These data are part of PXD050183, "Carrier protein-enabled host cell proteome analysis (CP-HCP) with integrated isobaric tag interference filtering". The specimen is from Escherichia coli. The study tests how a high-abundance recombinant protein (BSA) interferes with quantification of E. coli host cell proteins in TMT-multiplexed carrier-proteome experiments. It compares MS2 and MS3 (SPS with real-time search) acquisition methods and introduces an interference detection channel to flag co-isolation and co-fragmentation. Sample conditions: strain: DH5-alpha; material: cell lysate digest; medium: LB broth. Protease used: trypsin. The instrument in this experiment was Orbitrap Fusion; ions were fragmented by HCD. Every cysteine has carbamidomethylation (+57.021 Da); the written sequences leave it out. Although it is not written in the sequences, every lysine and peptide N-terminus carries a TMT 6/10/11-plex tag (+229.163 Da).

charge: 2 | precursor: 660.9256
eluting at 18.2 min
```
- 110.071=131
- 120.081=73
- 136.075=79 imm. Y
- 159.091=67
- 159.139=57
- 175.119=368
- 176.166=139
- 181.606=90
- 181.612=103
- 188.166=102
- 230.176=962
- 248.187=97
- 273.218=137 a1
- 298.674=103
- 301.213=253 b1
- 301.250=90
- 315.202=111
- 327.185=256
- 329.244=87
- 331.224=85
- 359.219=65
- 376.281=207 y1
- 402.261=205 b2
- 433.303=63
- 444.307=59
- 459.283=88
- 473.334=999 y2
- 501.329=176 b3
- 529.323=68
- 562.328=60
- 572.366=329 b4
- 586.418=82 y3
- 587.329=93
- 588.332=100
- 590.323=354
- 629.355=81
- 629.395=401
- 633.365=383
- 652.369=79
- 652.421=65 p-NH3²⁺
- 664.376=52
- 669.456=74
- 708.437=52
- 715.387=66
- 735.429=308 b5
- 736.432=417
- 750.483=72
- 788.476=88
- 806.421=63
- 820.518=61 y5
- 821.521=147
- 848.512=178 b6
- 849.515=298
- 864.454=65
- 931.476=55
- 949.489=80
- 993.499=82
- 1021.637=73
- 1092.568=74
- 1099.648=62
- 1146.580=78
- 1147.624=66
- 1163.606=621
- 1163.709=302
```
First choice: ATVAYIPK
Probability correct: 0.99
Modifications: only the fixed ones; Elemental formula: C57[13C]8H107N11[15N]2O15; Precursor mass error: +11.2 ppm; Intensity explained: 29%; Protein: GTP cyclohydrolase 1 (folE, P0A6T7)